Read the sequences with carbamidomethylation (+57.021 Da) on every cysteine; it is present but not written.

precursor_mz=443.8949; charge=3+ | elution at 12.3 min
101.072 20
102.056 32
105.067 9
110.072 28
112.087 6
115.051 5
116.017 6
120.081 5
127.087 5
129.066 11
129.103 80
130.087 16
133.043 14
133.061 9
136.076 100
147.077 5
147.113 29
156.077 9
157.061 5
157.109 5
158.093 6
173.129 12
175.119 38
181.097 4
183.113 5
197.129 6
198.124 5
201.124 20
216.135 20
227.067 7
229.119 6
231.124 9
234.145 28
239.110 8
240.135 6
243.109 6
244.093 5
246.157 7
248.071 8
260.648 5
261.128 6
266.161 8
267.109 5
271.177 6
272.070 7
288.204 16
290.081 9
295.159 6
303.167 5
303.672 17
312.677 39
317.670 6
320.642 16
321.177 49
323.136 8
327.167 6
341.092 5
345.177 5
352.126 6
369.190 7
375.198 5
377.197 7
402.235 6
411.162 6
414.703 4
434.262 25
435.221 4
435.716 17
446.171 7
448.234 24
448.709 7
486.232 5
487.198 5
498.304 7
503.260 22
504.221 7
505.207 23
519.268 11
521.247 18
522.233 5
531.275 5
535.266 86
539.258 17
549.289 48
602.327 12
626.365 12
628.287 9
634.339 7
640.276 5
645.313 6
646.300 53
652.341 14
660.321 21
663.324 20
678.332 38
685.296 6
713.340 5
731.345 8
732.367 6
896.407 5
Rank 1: KHEGSLEDLSSK
Estimated confidence: 0.99
Calculated monoisotopic mass: 1328.6572 Da
Precursor mass error: +4.3 ppm
Share of listed intensity explained: 36%
Bond coverage: 8 of 11
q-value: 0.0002
Protein: Major antigen-like (LOC116302483, A0A6P8IMP2)
Location: 1008-1019
Measured neutral mass: 1328.663 Da
Order taken from the database: K1-H2, E3-S5
Fragment assignments: 147.113 (y1), 234.145 (y2), 321.177 (y3), 434.262 (y4), 549.289 (y5), 678.332 (y6), 266.161 (b2), 539.258 (b5), 652.341 (b6), 896.407 (b8), 448.709 (b8^2+), 129.103 (y1-18), 130.087 (y1-17), 216.135 (y2-18), 303.167 (y3-18), 531.275 (y5-18), 660.321 (y6-18), 377.197 (b3-18), 521.247 (b5-18), 522.233 (b5-17), 261.128 (b5-18^2+), 317.670 (b6-18^2+), 411.162 (internal HEGS), 102.056 (immonium E), 110.072 (immonium H)

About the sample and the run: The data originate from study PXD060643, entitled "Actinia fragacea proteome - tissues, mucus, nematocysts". The sample comes from Actinia fragacea. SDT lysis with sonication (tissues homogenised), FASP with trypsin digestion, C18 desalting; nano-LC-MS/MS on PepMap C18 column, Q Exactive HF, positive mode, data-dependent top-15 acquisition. Recorded for this sample: extract: SDT buffer protein extract, trypsin digest. For digestion, trypsin was used. Note that the data were acquired on Q Exactive HF with HCD fragmentation.